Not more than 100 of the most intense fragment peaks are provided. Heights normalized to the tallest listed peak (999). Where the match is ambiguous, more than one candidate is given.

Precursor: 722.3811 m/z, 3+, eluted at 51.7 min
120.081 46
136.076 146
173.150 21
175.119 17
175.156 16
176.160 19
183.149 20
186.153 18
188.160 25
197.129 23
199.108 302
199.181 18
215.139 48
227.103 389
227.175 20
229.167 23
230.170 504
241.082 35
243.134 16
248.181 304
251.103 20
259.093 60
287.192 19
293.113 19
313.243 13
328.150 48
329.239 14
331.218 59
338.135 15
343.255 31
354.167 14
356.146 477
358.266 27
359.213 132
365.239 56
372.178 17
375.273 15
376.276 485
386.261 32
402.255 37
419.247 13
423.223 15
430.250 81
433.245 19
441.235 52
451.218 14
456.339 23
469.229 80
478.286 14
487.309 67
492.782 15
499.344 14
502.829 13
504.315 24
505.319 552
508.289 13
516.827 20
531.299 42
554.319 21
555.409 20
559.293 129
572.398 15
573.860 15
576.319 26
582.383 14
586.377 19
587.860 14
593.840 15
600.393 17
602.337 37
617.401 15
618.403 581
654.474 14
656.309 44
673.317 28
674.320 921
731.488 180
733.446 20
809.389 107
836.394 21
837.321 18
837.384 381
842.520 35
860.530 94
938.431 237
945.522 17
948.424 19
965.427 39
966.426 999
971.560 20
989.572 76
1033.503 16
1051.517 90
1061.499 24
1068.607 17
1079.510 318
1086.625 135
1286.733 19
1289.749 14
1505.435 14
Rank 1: [TMT6plex]-EAEDYELPEEILEK[TMT6plex]
Estimated probability: 99%
Close rivals: none
Precursor mass error: +1.0 ppm; Matched intensity: 85%; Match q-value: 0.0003; Source protein: Disks large-associated protein 3 (Dlgap3, P97838); Species: Rattus norvegicus; Observed mass: 2164.121 Da
Assignments: y1 376.276, y2 505.319, y3 618.403, y4 731.488, y5 860.530, y6 989.572, y7 1086.625, b1 359.213, b2 430.250, b3 559.293, b4 674.320, b5 837.384, b6 966.426, b7 1079.510, y1-H2O 358.266, y2-H2O 487.309, y3-H2O 600.393, y5-H2O 842.520, y6-H2O 971.560, y7-H2O 1068.607, b4-H2O 656.309, b6-H2O 948.424, b7-H2O 1061.499, a1 331.218, a2 402.255, a3 531.299, a5 809.389, a6 938.431, a7 1051.517, PE-CO internal 199.108, IL-CO internal 199.181, EL-CO internal 215.139, PE internal 227.103, IL internal 227.175, EE-H2O internal 241.082, EL internal 243.134, EE internal 259.093, YE internal 293.113, PEE-H2O internal 338.135, EEI-H2O internal 354.167, PEE internal 356.146, EEI internal 372.178, ELPE internal 469.229, immonium Y 136.076, whole tag 230.170

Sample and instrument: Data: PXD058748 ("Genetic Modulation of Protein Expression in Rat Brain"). The sample originates from Rattus norvegicus. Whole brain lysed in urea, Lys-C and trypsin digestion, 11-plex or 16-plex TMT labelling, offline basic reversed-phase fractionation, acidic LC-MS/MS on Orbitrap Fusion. Experimental condition: material: whole brain. The digestion used trypsin. Spectra were acquired by HCD fragmentation; the instrument was Orbitrap Fusion.